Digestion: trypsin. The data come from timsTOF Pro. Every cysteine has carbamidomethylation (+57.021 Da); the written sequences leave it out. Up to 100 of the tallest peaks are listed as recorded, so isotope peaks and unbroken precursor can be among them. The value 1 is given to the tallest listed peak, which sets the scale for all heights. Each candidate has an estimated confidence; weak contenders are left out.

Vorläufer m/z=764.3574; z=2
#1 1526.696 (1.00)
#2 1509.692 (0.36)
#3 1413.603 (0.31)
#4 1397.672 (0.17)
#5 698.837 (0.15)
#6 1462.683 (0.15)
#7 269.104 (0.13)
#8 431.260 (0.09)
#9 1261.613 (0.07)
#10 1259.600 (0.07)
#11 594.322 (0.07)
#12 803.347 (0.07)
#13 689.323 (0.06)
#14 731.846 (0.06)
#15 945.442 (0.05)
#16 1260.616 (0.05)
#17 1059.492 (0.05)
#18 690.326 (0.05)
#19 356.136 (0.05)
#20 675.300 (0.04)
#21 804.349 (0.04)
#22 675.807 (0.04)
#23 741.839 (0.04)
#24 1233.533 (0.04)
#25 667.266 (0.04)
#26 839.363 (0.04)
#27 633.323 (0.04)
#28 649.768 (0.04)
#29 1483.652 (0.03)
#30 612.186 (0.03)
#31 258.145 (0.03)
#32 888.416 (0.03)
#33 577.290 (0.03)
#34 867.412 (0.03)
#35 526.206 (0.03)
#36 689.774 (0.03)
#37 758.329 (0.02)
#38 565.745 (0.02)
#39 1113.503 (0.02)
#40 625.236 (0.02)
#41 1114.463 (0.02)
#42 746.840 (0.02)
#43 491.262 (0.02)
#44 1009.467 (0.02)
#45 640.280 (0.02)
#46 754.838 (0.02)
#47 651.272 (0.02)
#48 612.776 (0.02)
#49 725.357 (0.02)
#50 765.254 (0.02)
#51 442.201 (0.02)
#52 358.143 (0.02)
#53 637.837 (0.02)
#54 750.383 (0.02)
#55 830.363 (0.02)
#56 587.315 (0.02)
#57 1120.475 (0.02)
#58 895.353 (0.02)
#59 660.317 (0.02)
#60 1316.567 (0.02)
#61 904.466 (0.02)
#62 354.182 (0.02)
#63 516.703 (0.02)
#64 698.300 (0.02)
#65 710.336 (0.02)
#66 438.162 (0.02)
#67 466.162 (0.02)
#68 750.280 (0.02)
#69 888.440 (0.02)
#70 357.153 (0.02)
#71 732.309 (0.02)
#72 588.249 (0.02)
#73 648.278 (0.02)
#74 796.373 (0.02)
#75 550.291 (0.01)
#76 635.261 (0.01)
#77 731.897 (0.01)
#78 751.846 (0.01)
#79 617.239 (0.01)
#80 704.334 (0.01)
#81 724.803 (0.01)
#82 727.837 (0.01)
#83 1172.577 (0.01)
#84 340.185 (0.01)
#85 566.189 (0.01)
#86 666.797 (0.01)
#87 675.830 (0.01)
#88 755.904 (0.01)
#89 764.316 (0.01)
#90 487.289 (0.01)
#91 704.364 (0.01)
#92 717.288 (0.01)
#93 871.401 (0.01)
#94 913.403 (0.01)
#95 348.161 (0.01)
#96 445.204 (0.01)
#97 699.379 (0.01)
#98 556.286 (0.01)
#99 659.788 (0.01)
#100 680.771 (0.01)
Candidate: MHSLNGYMYGNLK
Confidence: firm, 99%
Mods: none; Molecular formula: C67H102N18O19S2; Calculated monoisotopic mass: 1526.7010 Da; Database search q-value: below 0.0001; Order taken from the database: G10-K13
Marked peaks:
- b_2, 269.10
- b_3, 356.14
- y_4, 431.26
- y_5-NH3, 577.29
- y_5, 594.32
- b_6, 640.28
- y_12^2, 698.84
- y_6, 725.36
- b_7, 803.35
- b_7 M+1, 804.35
- y_7-NH3, 871.40
- y_7, 888.44
- y_8, 945.44
- y_9, 1059.49
- y_10, 1172.58
- y_11, 1259.60